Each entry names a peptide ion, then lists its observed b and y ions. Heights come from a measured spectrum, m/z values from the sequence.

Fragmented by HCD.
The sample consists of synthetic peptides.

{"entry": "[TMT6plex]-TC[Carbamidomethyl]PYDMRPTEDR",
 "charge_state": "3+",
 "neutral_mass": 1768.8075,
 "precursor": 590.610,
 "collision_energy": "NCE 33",
 "mass": [175.119, 290.146, 309.148, 331.218, 452.719, 491.249, 510.232, 577.270, 617.289, 640.290, 720.306, 740.842, 751.365, 798.355, 866.392],
 "int": [18, 12, 3, 3, 100, 11, 1, 5, 15, 1, 2, 8, 2, 12, 41],
 "annotation": ["y1", "y2", "y5^2", "b1", "y7^2", "b2", "y8^2", "b7^2", "y5", "y10^2", "y11^2", "b10^2", "b4", "b11^2", "b5"]}

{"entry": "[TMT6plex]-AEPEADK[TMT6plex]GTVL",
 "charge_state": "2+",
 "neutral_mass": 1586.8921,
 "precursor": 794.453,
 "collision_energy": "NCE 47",
 "mass": [231.170, 301.207, 430.250, 527.303, 600.337, 628.848, 656.345, 727.382, 746.497, 842.409, 861.524, 932.561, 1158.657],
 "int": [20, 100, 84, 6, 3, 2, 19, 6, 13, 19, 1, 2, 3],
 "annotation": ["y2", "b1", "b2", "b3", "b7^2", "b8^2", "b4", "b5", "y5", "b6", "y6", "y7", "y9"]}

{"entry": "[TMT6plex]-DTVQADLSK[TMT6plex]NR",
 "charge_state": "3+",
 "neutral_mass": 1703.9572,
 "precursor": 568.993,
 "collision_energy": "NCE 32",
 "mass": [175.119, 345.197, 367.230, 423.772, 446.245, 481.285, 545.313, 580.833, 630.367, 673.372, 680.891, 708.909, 733.452, 744.409, 765.930, 846.536, 859.436, 961.563, 972.520, 1032.600, 1160.658],
 "int": [8, 7, 3, 100, 7, 2, 16, 3, 3, 9, 15, 6, 2, 4, 19, 3, 66, 3, 2, 3, 3],
 "annotation": ["y1", "b1", "y4^2", "y5^2", "b2", "y6^2", "b3", "y8^2", "y9^2", "b4", "y10^2", "b9^2", "y4", "b5", "b10^2", "y5", "b6", "y6", "b7", "y7", "y8"]}

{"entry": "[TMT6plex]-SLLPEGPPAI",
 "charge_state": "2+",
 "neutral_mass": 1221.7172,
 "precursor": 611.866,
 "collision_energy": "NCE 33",
 "mass": [132.102, 300.192, 317.202, 397.245, 430.286, 454.266, 543.370, 640.423, 680.361, 769.466, 826.487, 923.540, 1091.630],
 "int": [2, 12, 3, 40, 14, 5, 82, 2, 5, 28, 100, 3, 3],
 "annotation": ["y1", "y3", "b1", "y4", "b2", "y5", "b3", "b4", "y7", "b5", "b6", "b7", "b9"]}

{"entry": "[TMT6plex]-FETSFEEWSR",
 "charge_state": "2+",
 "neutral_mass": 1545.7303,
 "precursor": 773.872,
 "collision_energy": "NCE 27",
 "mass": [175.119, 262.151, 377.239, 448.230, 506.281, 577.273, 607.329, 694.361, 706.315, 841.429, 853.384, 940.416, 970.472, 1041.464, 1099.515, 1170.506, 1285.594, 1372.626],
 "int": [81, 13, 51, 100, 64, 65, 24, 22, 7, 20, 8, 16, 53, 38, 88, 26, 13, 16],
 "annotation": ["y1", "y2", "b1", "y3", "b2", "y4", "b3", "b4", "y5", "b5", "y6", "y7", "b6", "y8", "b7", "y9", "b8", "b9"]}

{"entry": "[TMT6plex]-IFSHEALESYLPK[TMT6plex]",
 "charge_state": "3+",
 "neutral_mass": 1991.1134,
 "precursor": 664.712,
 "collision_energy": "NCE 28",
 "mass": [237.168, 293.710, 357.710, 376.276, 422.232, 457.750, 473.328, 514.292, 577.355, 578.814, 586.413, 622.330, 703.861, 714.414, 749.476, 751.906, 760.403, 836.508, 843.456, 914.493, 965.551, 1027.577, 1078.635, 1149.672],
 "int": [5, 1, 4, 5, 18, 43, 100, 22, 2, 37, 19, 31, 10, 3, 9, 1, 11, 12, 2, 2, 7, 1, 2, 1],
 "annotation": ["y2^2", "y3^2", "b4^2", "y1", "b5^2", "b6^2", "y2", "b7^2", "b3", "b8^2", "y3", "b9^2", "b10^2", "b4", "y4", "y11^2", "b11^2", "y5", "b5", "b6", "y6", "b7", "y7", "y8"]}

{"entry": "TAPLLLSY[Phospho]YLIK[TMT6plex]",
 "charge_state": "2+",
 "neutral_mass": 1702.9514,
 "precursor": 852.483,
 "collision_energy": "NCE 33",
 "mass": [173.092, 270.145, 376.276, 383.229, 489.360, 496.313, 602.444, 604.830, 609.397, 661.372, 765.507, 766.441, 1008.537, 1095.569, 1208.653, 1321.737],
 "int": [4, 21, 100, 17, 49, 13, 28, 3, 6, 4, 37, 16, 22, 65, 48, 14],
 "annotation": ["b2", "b3", "y1", "b4", "y2", "b5", "y3", "y7^2", "b6", "y8^2", "y4", "y10^2", "y5", "y6", "y7", "y8"]}